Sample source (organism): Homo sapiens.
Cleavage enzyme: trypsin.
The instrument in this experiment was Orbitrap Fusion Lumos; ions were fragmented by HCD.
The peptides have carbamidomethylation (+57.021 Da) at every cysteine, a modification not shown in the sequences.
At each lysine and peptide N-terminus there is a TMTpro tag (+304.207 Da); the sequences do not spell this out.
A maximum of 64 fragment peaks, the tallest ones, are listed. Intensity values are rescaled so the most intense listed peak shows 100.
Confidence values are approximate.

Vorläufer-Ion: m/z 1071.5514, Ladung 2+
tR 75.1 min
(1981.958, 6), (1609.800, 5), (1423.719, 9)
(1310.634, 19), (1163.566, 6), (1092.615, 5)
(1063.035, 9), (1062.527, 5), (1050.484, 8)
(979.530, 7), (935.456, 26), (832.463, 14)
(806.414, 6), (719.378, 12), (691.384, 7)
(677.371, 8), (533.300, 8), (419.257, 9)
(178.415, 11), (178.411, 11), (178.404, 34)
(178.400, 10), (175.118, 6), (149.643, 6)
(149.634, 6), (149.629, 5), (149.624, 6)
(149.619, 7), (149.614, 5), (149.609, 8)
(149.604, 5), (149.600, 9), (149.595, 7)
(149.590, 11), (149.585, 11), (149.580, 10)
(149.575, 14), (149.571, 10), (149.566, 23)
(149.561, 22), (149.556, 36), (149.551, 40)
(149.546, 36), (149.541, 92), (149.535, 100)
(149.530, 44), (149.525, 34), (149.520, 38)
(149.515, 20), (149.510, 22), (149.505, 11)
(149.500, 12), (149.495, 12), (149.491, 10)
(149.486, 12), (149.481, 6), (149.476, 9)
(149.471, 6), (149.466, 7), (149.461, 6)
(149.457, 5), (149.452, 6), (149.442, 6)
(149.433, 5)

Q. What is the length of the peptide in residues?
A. 15 residues.

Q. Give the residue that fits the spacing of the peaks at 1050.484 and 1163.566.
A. It works out to 113.082, which fits leucine or isoleucine (L/I) (residue mass 113.084).

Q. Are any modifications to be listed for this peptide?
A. The answer is no.

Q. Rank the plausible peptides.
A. NNWIFIDEEQAFGVR (99%)

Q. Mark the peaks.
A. 175.118 y1, 419.257 b1, 533.300 b2, 677.371 y6, 691.384 a3, 719.378 b3, 806.414 y7, 832.463 b4, 935.456 y8, 979.530 b5, 1050.484 y9, 1063.035 parent-NH3++, 1092.615 b6, 1163.566 y10, 1310.634 y11, 1423.719 y12, 1609.800 y13

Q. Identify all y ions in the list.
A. y1, y6, y7, y8, y9, y10, y11, y12 and y13.

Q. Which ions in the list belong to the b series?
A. b1, b2, b3, b4, b5 and b6.

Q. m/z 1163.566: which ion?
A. Peak m/z 1163.566 -> y10: the last 10 residues (IDEEQAFGVR), charge 1+.